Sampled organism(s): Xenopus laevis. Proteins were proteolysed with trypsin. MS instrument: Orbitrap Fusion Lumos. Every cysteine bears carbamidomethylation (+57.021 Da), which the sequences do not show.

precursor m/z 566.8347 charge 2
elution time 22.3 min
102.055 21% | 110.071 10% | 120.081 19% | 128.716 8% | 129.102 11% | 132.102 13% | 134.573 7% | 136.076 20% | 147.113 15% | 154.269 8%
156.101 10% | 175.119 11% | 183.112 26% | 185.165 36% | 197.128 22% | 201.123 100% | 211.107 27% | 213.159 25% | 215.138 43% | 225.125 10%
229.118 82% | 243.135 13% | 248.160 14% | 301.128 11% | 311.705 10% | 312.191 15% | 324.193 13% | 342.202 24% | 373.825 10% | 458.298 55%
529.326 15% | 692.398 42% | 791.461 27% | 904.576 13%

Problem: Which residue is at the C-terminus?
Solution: Residue: lysine (K).

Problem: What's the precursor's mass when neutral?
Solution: Taking the proton mass 1.00728 off the m/z and then multiplying by 2 gives 1131.655 Da.

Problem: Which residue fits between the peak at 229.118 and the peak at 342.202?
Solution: Spacing 113.084 -> leucine or isoleucine (L/I), residue mass 113.084.

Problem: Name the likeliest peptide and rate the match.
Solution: EVIVYAPLTK (firm, 99%)

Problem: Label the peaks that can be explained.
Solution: [(147.113, "y1"), (248.160, "y2"), (458.298, "y4"), (692.398, "y6"), (791.461, "y7"), (229.118, "b2"), (342.202, "b3"), (129.102, "y1-H2O"), (211.107, "b2-H2O"), (324.193, "b3-H2O"), (102.055, "a1"), (201.123, "a2"), (185.165, "internal VI-CO"), (197.128, "internal LT-H2O"), (213.159, "internal VI"), (215.138, "internal LT"), (312.191, "internal PLT"), (136.076, "Imm-Y")]

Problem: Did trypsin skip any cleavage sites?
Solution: Zero missed sites.